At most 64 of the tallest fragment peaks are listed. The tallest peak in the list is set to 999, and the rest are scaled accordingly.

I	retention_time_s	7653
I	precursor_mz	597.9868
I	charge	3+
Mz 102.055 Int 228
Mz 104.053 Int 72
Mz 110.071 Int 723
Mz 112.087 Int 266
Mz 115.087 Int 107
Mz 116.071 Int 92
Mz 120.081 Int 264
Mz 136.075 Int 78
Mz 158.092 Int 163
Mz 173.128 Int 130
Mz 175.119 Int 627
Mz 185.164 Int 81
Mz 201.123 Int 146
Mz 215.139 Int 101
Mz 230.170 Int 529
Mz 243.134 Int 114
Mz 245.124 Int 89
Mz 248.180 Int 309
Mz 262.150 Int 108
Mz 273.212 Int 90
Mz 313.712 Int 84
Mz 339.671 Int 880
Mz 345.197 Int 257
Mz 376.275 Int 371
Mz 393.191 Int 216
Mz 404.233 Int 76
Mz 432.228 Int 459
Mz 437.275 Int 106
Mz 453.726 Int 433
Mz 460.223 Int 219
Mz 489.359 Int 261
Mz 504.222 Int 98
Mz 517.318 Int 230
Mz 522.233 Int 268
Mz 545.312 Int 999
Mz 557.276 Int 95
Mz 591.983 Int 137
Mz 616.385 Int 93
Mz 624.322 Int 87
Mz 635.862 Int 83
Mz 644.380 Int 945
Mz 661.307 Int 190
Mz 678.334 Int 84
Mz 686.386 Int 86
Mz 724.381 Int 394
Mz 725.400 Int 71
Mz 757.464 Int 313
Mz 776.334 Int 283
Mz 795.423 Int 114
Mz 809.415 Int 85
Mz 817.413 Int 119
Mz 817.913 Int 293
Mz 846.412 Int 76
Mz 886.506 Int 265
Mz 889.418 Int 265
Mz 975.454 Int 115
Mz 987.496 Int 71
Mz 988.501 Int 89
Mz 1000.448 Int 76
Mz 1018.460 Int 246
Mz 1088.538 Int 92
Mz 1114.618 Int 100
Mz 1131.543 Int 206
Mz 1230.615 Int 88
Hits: {"[TMT6plex]-DSIVLELDREMSR": "99%"}
Mods: a TMT 6/10/11-plex tag on the N-terminus
Molecular formula: C72[13C]4H131N20[15N]O26S
Monoisotopic mass: 1790.9399 Da
Precursor error: -0.8 ppm
Cleavages seen: 11 of 12
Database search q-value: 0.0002
Species: Mus musculus
Ions assigned: 175.12 y1, 262.15 y2, 393.19 y3, 522.23 y4, 678.33 y5, 339.67 y5++, 453.73 y7++, 624.32 y10++, 724.38 y12++, 345.20 b1, 432.23 b2, 545.31 b3, 644.38 b4, 757.46 b5, 886.51 b6, 1114.62 b8, 635.86 b9++, 809.42 b12++, 158.09 y1-NH3, 245.12 y2-NH3, 504.22 y4-H2O, 661.31 y5-NH3, 776.33 y6-NH3, 889.42 y7-NH3, 1018.46 y8-NH3, 1131.54 y9-NH3, 1230.62 y10-NH3, 404.23 a2, 517.32 a3, 616.39 a4, 591.98 p-H2O+++, 173.13 int SI-CO, 201.12 int SI, 215.14 int LE-CO, 243.13 int LE, 102.06 imm. E, 104.05 imm. M, 112.09 imm. R-NH3, 230.17 cleaved tag

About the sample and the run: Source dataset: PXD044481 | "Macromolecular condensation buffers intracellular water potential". Sample from Mus musculus. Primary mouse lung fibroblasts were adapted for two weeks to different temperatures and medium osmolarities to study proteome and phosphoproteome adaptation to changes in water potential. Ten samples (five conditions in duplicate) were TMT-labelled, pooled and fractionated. Recorded for this sample: material: primary lung fibroblasts; tmt channels: control, hypoosmotic, hyperosmotic, low temperature, high temperature (duplicates) mixed in one run. Digested with trypsin. Instrument: Q Exactive, HCD.